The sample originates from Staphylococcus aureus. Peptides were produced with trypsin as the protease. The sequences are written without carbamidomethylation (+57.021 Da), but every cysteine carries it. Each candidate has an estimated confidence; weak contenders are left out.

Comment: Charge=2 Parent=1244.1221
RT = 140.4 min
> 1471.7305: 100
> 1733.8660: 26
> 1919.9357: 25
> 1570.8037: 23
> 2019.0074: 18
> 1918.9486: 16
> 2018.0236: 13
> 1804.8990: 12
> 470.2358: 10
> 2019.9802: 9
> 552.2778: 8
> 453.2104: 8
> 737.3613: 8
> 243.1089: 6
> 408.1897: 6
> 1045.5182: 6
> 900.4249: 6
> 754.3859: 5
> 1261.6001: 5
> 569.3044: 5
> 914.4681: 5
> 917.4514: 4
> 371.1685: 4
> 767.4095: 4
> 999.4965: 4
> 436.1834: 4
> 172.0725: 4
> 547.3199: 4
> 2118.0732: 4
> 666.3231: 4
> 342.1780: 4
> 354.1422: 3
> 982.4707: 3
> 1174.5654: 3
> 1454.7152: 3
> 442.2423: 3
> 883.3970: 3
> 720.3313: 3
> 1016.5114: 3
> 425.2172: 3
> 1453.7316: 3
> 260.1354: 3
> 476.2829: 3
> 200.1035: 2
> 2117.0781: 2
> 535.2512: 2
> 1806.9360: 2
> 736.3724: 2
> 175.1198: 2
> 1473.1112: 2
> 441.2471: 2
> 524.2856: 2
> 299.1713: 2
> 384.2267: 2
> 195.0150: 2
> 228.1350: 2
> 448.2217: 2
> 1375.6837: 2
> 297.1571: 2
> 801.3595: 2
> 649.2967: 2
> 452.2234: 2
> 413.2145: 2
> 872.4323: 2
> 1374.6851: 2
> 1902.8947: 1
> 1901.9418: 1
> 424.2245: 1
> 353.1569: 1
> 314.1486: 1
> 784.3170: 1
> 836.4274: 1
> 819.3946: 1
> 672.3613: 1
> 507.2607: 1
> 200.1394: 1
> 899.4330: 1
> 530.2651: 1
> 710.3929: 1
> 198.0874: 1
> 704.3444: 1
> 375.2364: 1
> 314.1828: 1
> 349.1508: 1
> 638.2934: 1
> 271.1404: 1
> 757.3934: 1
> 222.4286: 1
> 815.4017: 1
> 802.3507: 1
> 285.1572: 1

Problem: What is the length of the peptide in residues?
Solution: Residue count: 23.

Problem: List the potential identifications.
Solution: GNAQVVNAYVPLSEMFGYATSLR (almost certain)

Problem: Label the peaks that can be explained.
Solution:
175.1198,y1 +R
375.2364,y3 +SL
476.2829,y4 +T
547.3199,y5 +A
710.3929,y6 +Y
767.4095,y7 +G
914.4681,y8 +F
1045.5182,y9 +M
1174.5654,y10 +E
1261.6001,y11 +S
1374.6851,y12 +L
1471.7305,y13 +P
736.3724,y13^2
1570.8037,y14 +V
1733.8660,y15 +Y
1804.8990,y16 +A
1918.9486,y17 +N
2018.0236,y18 +V
2117.0781,y19 +V
172.0725,b2 +GN
243.1089,b3 +A
371.1685,b4 +Q
470.2358,b5 +V
569.3044,b6 +V
754.3859,b8 +NA
917.4514,b9 +Y
1016.5114,b10 +V
1453.7316,y13-H2O
1454.7152,y13-NH3
1901.9418,y17-NH3
353.1569,b4-H2O
354.1422,b4-NH3
452.2234,b5-H2O
453.2104,b5-NH3
552.2778,b6-NH3
666.3231,b7-NH3
737.3613,b8-NH3
899.4330,b9-H2O
900.4249,b9-NH3
999.4965,b10-NH3
442.2423,a5
200.1035,AQ internal
200.1394,QV-CO internal
228.1350,QV internal
285.1572,VNA internal
299.1713,AQV internal
314.1486,NAQ internal
349.1508,NAY internal
384.2267,VVNA internal
413.2145,NAQV internal
441.2471,QVVN internal
448.2217,VNAY internal
1375.6837,y12 isotope
1919.9357,y17 isotope
2118.0732,y19 isotope

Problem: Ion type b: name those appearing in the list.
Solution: b2, b3, b4, b5, b6, b8, b9 and b10.

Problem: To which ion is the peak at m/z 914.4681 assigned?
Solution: m/z 914.4681 is labelled y8, which refers to the last 8 residues (FGYATSLR), charge 1+.